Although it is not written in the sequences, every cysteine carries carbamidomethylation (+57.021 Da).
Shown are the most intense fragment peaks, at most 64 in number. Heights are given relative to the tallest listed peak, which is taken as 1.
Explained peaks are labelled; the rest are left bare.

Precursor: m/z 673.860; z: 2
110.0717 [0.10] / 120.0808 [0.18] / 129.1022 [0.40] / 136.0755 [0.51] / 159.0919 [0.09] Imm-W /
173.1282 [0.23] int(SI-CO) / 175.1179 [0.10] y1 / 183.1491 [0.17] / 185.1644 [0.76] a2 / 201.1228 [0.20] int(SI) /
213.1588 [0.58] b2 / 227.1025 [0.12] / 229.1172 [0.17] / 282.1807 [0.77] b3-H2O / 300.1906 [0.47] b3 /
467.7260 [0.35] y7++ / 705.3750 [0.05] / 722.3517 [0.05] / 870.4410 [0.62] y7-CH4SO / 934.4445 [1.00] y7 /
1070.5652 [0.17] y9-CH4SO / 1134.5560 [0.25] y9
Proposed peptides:
* LVSIPDTLM(ox)WR: 98%
Modified residues: oxidation on M9 | Calculated mass: 1345.7064 Da | Explained intensity: 76% | Bonds covered: 4 of 10 | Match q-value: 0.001 | Taxon: Pseudomonas putida

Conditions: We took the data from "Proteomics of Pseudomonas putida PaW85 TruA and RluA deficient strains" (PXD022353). The specimen is from Pseudomonas putida KT2440. Conditions of this sample: strain: PaW85 (KT2440 isogenic); material: whole cells; genotype: truA deletion; medium: M9 glucose + casamino acids; time: mid-log phase. Digest: trypsin. Instrument | LTQ Orbitrap XL.